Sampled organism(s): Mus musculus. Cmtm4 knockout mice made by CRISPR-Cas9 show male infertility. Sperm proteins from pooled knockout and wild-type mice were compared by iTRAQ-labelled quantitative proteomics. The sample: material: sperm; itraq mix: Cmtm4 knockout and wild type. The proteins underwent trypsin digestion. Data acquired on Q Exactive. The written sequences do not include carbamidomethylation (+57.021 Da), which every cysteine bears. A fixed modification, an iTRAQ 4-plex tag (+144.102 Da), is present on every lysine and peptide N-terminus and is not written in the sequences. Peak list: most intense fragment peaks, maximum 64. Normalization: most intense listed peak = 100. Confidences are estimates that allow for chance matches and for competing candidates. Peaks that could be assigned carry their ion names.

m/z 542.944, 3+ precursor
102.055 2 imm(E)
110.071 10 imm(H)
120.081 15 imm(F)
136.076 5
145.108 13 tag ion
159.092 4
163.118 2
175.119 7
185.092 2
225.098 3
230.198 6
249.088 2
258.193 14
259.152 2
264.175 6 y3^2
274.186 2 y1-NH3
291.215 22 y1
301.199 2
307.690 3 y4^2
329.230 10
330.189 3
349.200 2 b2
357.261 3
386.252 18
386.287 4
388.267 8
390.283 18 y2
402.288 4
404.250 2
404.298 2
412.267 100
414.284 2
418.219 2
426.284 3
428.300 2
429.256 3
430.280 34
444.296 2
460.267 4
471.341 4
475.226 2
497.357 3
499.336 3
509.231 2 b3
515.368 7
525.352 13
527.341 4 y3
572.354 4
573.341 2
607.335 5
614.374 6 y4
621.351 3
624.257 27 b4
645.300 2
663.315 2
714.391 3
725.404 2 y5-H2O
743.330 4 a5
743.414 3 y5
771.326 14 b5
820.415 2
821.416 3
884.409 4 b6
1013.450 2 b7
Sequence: GFCDFLESHVK
Assignment confidence: 99%
Elemental formula: C68[13C]6H111N17[15N]2O20S; Share of listed intensity explained: 34%; Stretches of unproven order: G1-F2